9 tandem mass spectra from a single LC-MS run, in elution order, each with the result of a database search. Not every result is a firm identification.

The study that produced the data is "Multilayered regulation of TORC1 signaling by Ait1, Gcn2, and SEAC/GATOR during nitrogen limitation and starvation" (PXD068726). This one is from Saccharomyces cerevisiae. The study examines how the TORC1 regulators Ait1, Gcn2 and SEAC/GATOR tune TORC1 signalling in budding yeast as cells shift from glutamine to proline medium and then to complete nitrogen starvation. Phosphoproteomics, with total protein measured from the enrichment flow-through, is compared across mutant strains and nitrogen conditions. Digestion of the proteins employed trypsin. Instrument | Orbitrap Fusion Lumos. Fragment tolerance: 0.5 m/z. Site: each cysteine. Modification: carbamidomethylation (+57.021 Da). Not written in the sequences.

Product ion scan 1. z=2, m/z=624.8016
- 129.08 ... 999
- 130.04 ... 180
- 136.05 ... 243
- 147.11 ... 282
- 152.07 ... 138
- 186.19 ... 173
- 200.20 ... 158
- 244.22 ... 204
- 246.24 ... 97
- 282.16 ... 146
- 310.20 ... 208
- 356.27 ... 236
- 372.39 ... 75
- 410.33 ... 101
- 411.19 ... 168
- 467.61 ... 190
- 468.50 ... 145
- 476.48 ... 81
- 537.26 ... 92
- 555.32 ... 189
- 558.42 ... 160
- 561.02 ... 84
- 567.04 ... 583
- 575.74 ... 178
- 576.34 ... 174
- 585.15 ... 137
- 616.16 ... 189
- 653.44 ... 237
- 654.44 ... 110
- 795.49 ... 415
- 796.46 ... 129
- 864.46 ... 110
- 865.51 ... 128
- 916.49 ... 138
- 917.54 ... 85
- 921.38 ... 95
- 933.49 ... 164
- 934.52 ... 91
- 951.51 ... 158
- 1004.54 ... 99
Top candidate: KASS(ph)PSSLTYK (moderate) / KAS(ph)SPSSLTYK (very weak)
Labelled peaks (best match): 129.08 (y(1)-H2O), 136.05 (immonium Y), 147.11 (y(1)), 200.20 (b(2)), 310.20 (y(2)), 356.27 (b(4)-H3PO4), 411.19 (y(3)), 476.48 (y(9)-H3PO4²⁺), 561.02 (y(10)²⁺), 575.74 (parent-H3PO4²⁺), 795.49 (y(7)), 796.46 (y(7) 13C), 864.46 (y(8)-H3PO4), 921.38 (b(9)-H2O), 951.51 (y(9)-H3PO4), 1004.54 (b(10)-H3PO4)

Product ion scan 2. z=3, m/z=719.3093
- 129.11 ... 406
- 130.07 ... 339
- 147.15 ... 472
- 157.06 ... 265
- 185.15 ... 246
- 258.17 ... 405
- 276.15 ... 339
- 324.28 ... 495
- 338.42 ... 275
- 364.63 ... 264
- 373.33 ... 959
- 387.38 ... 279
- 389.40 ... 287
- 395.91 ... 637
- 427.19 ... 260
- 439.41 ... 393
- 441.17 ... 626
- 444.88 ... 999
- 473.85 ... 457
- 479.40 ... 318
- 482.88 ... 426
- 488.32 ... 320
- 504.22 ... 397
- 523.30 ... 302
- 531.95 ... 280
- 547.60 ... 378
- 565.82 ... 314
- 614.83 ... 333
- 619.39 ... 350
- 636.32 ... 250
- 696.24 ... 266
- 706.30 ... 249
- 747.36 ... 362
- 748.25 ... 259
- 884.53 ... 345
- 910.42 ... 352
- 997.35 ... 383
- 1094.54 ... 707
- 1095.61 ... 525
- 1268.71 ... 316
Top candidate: T(ph)RSNPHDSSPSYQDDLEK (strong) / TRS(ph)NPHDSSPSYQDDLEK (very weak)
Labelled peaks (best match): 129.11 (y(1)-H2O), 147.15 (y(1)), 276.15 (y(2)), 338.42 (b(6)-H3PO4²⁺), 387.38 (b(6)²⁺ or b(10)³⁺), 389.40 (y(3)), 395.91 (b(7)-H3PO4²⁺), 439.41 (b(8)-H3PO4²⁺), 441.17 (b(4)-H3PO4), 444.88 (b(7)²⁺), 482.88 (b(9)-H3PO4²⁺), 488.32 (b(8)²⁺), 504.22 (y(4)), 531.95 (b(9)²⁺), 547.60 (y(9)²⁺), 614.83 (b(11)-H2O²⁺), 619.39 (y(5)), 636.32 (b(5)), 696.24 (b(12)-H2O²⁺), 747.36 (y(6)), 884.53 (b(15)²⁺), 910.42 (y(7)), 997.35 (y(8)), 1094.54 (y(9)), 1095.61 (y(9) 13C), 1268.71 (y(11))

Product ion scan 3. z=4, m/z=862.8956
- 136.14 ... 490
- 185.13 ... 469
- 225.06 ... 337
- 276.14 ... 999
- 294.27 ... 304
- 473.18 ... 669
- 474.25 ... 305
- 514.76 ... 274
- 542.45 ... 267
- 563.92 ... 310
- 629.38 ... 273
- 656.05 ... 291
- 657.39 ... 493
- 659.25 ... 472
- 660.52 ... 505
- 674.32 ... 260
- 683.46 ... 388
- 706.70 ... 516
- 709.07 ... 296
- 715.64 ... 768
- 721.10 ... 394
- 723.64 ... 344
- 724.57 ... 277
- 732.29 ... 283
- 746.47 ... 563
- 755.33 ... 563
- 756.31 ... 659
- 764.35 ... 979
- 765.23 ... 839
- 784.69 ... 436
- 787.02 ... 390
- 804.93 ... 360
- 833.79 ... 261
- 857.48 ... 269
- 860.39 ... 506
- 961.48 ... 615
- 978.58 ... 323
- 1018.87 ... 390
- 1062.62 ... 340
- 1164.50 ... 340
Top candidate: SHS(ph)HSAATRPTLNNINNTGMTTTTSNGEPNSR (weak) / SHSHS(ph)AATRPTLNNINNTGMTTTTSNGEPNSR (very weak) / S(ph)HSHSAATRPTLNNINNTGMTTTTSNGEPNSR (very weak) / SHSHSAAT(ph)RPTLNNINNTGMTTTTSNGEPNSR (very weak)
Labelled peaks (best match): 225.06 (b(2)), 473.18 (y(4)), 659.25 (y(6)), 721.10 (b(13)²⁺), 860.39 (y(8)), 961.48 (y(9)), 978.58 (b(19)-H3PO4²⁺), 1062.62 (y(10))

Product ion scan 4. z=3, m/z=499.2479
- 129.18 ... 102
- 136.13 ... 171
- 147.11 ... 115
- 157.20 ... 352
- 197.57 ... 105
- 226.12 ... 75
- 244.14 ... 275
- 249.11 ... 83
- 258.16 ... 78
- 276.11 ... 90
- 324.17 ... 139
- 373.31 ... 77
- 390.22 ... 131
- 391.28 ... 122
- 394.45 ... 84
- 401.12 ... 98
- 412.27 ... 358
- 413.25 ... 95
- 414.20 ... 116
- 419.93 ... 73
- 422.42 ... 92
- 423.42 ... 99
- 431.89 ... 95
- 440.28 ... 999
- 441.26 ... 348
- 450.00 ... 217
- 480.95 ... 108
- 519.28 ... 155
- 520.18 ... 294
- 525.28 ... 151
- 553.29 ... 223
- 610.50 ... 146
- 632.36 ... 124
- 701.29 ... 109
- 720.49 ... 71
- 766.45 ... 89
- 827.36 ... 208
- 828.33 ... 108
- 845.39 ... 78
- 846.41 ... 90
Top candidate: RSPVIGS(ph)SLENEK (weak) / RSPVIGSS(ph)LENEK (weak)
Labelled peaks (best match): 129.18 (a(1)), 147.11 (y(1)), 226.12 (b(2)-H2O), 244.14 (b(2)), 258.16 (y(2)-H2O), 276.11 (y(2)), 324.17 (b(3)-NH3), 373.31 (y(3)-NH3), 390.22 (y(3)), 412.27 (a(4)), 423.42 (y(8)-H3PO4²⁺), 440.28 (b(4)), 441.26 (b(4) 13C), 519.28 (y(4)), 553.29 (b(5)), 632.36 (y(5)), 766.45 (b(8)-H3PO4), 845.39 (y(8)-H3PO4), 846.41 (b(8)-H2O)

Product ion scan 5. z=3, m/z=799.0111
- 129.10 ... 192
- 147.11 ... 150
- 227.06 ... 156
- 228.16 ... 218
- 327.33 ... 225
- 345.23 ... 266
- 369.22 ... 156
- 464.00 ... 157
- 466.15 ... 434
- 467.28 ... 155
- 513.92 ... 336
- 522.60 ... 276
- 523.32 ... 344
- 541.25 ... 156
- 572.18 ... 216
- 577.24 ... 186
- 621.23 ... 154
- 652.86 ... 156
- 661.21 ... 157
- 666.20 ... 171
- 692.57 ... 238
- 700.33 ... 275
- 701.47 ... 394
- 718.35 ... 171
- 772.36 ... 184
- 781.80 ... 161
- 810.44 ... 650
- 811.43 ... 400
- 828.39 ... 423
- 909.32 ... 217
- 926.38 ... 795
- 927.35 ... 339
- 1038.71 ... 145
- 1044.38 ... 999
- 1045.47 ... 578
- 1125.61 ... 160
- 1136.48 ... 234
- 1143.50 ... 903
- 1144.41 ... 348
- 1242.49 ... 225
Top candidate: SGSHSNDEDDVVQVPETSS(ph)PTK (moderate) / SGSHSNDEDDVVQVPETS(ph)SPTK (very weak) / SGSHSNDEDDVVQVPET(ph)SSPTK (very weak)
Labelled peaks (best match): 129.10 (y(1)-H2O), 147.11 (y(1)), 345.23 (y(3)), 369.22 (b(4)), 464.00 (y(8)²⁺), 522.60 (b(10)²⁺), 572.18 (b(11)²⁺), 577.24 (y(10)²⁺), 700.33 (y(6)), 828.39 (y(8)-H3PO4), 909.32 (y(8)-NH3), 926.38 (y(8)), 927.35 (y(8) 13C), 1044.38 (b(10)), 1045.47 (b(10) 13C), 1136.48 (y(10)-NH3), 1143.50 (b(11)), 1144.41 (b(11) 13C), 1242.49 (b(12))

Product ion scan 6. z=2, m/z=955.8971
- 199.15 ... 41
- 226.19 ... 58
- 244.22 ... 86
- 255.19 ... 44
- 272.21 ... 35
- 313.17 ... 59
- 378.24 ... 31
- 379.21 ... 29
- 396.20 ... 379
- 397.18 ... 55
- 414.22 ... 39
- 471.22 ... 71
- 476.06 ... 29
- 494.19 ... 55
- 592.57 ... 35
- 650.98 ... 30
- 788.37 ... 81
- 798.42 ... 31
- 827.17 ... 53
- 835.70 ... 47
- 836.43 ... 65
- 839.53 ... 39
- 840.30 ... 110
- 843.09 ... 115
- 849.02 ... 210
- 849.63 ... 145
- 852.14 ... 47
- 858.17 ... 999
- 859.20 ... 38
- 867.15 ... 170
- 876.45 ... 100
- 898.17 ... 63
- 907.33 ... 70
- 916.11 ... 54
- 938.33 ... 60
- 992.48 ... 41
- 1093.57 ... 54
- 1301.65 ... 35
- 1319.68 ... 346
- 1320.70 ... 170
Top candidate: RSS(ph)T(ph)PETENAFSATPR (weak) / RS(ph)ST(ph)PETENAFSATPR (very weak)
Labelled peaks (best match): 226.19 (b(2)-H2O), 244.22 (b(2)), 255.19 (y(2)-NH3), 272.21 (y(2)), 313.17 (b(3)-H3PO4), 494.19 (b(4)-H3PO4), 992.48 (y(9)), 1093.57 (y(10)), 1301.65 (y(12)-H2O), 1319.68 (y(12)), 1320.70 (y(12) 13C)

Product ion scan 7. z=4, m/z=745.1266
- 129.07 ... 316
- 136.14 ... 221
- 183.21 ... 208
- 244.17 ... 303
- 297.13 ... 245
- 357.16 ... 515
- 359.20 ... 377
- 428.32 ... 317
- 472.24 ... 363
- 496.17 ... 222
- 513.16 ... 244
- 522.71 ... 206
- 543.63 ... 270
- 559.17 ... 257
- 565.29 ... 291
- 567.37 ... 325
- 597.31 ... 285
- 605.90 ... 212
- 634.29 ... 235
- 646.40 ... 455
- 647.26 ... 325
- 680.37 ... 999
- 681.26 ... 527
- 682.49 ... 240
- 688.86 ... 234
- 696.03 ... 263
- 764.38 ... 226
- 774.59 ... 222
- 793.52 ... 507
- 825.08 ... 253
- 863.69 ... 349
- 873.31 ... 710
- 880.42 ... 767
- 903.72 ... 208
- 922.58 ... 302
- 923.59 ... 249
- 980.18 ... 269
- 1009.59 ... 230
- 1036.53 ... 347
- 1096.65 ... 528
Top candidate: KIDPIIIQDVPTTGHEDELTVHS(ph)PDK (moderate) / KIDPIIIQDVPTT(ph)GHEDELTVHSPDK (very weak) / KIDPIIIQDVPT(ph)TGHEDELTVHSPDK (very weak) / KIDPIIIQDVPTTGHEDELT(ph)VHSPDK (very weak)
Labelled peaks (best match): 129.07 (y(1)-H2O), 357.16 (b(3)), 359.20 (y(3)), 428.32 (y(4)-H3PO4), 565.29 (y(5)-H3PO4), 567.37 (b(5)), 680.37 (b(6)), 681.26 (b(6) 13C), 793.52 (b(7)), 873.31 (y(15)²⁺), 980.18 (y(18)-H3PO4²⁺), 1036.53 (b(9))

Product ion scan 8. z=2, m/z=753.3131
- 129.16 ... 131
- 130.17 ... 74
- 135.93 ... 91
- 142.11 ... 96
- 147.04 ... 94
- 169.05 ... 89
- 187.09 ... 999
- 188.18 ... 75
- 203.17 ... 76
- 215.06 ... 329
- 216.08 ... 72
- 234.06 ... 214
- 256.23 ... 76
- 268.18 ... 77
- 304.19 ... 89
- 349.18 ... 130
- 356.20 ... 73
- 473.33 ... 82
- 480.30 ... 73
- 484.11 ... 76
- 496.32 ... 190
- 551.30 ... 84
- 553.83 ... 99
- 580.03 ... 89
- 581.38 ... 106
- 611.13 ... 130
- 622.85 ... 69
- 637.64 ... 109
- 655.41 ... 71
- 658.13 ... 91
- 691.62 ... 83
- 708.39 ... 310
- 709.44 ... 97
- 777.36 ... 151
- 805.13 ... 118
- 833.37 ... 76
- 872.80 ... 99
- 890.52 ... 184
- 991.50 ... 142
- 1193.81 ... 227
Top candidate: DVSDTLS(ph)PDFDSK (strong) / DVSDT(ph)LSPDFDSK (very weak)
Labelled peaks (best match): 129.16 (y(1)-H2O), 147.04 (y(1)), 187.09 (a(2)), 215.06 (b(2)), 234.06 (y(2)), 349.18 (y(3)), 496.32 (y(4) or y(9)-H3PO4²⁺), 553.83 (y(10)-H3PO4²⁺), 611.13 (y(5)), 708.39 (y(6)), 709.44 (y(6) 13C), 777.36 (y(7)-H3PO4), 890.52 (y(8)-H3PO4), 991.50 (y(9)-H3PO4)

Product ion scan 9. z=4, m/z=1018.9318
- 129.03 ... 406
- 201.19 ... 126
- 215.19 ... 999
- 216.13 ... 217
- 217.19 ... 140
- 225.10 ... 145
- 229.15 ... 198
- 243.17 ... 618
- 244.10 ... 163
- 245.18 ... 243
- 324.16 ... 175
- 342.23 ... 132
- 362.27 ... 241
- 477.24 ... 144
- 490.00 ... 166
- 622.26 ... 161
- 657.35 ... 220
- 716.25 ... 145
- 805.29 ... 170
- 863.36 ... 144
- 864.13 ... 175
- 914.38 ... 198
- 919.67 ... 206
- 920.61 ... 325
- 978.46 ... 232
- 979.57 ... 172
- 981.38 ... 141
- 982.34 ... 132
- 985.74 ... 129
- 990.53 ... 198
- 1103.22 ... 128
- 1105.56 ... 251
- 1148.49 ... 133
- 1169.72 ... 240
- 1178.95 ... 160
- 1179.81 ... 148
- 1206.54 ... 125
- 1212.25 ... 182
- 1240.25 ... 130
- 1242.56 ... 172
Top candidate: ELVEDADDEKMDIDEEEMLS(ph)DIDAHDANNDVDSKK (strong)
Labelled peaks: 129.03 (y(1)-H2O), 215.19 (a(2)), 225.10 (b(2)-H2O), 243.17 (b(2)), 324.16 (b(3)-H2O), 342.23 (b(3)), 362.27 (y(3)), 477.24 (y(4)), 657.35 (b(6)), 985.74 (y(18)-H3PO4²⁺), 990.53 (y(9)), 1105.56 (y(10)), 1178.95 (y(21)-H3PO4²⁺), 1242.56 (y(11))